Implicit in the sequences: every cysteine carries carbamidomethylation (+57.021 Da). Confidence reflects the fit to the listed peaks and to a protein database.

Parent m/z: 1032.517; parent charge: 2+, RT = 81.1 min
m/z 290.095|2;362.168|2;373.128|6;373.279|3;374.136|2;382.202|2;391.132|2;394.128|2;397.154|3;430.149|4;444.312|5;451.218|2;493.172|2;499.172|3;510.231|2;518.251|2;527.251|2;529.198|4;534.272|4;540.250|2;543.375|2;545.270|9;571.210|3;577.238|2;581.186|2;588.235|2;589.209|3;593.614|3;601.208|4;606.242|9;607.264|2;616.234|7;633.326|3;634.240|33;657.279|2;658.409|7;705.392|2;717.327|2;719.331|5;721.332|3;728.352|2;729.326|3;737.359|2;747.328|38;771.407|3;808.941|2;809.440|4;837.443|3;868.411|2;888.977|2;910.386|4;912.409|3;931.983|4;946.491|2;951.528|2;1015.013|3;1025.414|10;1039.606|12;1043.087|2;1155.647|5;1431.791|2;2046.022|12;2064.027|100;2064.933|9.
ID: SDSTGWIYDPNGIDVALLK
P(correct): 0.99
Modifications: none | Explained intensity: 62% | Bond coverage: 10 of 18 | Measured neutral mass: 2063.019 Da | Specificity: one end was not made by the enzyme | Order not fixed by the main ion series: S1-S3, P10-I13, D14-V15, L17-K19
Identified fragments:
m/z 290.095|2 (b3);362.168|2 (?);373.128|6 (b4-H2O);373.279|3 (y3);374.136|2 (?);382.202|2 (?);391.132|2 (?);394.128|2 (?);397.154|3 (?);430.149|4 (b5-H2O);444.312|5 (y4);451.218|2 (?);493.172|2 (?);499.172|3 (?);510.231|2 (?);518.251|2 (?);527.251|2 (?);529.198|4 (?);534.272|4 (?);540.250|2 (?);543.375|2 (?);545.270|9 (?);571.210|3 (?);577.238|2 (?);581.186|2 (?);588.235|2 (?);589.209|3 (?);593.614|3 (?);601.208|4 (?);606.242|9 (?);607.264|2 (?);616.234|7 (b6-H2O);633.326|3 (?);634.240|33 (b6);657.279|2 (?);658.409|7 (y6);705.392|2 (?);717.327|2 (?);719.331|5 (a7);721.332|3 (?);728.352|2 (?);729.326|3 (?);737.359|2 (?);747.328|38 (b7);771.407|3 (?);808.941|2 (y14 2+);809.440|4 (?);837.443|3 (y15 2+);868.411|2 (?);888.977|2 (?);910.386|4 (b8);912.409|3 (?);931.983|4 (?);946.491|2 (?);951.528|2 (?);1015.013|3 (?);1025.414|10 (b9);1039.606|12 (y10);1043.087|2 (?);1155.647|5 (?);1431.791|2 (?);2046.022|12 (?);2064.027|100 (parent);2064.933|9 (?).

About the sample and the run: Protein digestion was performed with trypsin.